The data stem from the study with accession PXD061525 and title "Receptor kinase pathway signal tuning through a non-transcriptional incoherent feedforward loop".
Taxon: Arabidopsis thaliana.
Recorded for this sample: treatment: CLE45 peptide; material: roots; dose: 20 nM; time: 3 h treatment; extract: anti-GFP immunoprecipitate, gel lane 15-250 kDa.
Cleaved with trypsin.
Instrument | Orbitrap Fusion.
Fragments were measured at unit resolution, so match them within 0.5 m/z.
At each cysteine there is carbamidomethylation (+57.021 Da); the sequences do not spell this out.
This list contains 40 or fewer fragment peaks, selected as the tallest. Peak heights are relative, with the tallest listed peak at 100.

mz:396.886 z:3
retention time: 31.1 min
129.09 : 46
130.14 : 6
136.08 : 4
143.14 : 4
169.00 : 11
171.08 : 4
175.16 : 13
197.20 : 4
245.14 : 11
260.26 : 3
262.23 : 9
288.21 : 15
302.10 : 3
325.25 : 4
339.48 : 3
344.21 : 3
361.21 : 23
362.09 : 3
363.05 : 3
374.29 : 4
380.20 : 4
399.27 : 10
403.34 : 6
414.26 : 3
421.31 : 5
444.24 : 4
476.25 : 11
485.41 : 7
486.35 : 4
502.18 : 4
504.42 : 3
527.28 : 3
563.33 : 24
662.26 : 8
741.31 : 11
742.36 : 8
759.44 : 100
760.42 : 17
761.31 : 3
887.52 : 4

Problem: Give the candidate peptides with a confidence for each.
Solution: LGMKPVSDVSR (99%)

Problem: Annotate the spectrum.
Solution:
- 143.14: a2
- 171.08: b2
- 175.16: y1
- 245.14: y2-NH3
- 262.23: y2
- 302.10: b3
- 344.21: y3-NH3
- 361.21: y3
- 362.09: y3 iso1
- 380.20: y7^2+
- 444.24: y8^2+
- 476.25: y4
- 527.28: b5
- 563.33: y5
- 662.26: y6
- 759.44: y7
- 760.42: y7 iso1
- 887.52: y8

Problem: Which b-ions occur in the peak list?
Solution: b2, b3 and b5.

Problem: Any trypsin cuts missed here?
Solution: None.

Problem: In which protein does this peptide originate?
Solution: Nascent polypeptide-associated complex subunit alpha-like protein 5 (At1g33040, Q8LGC6), residues 75 to 85 (not unique: other genes encoding it, 2).

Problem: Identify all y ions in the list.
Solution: y1, y2, y3, y4, y5, y6, y7 and y8.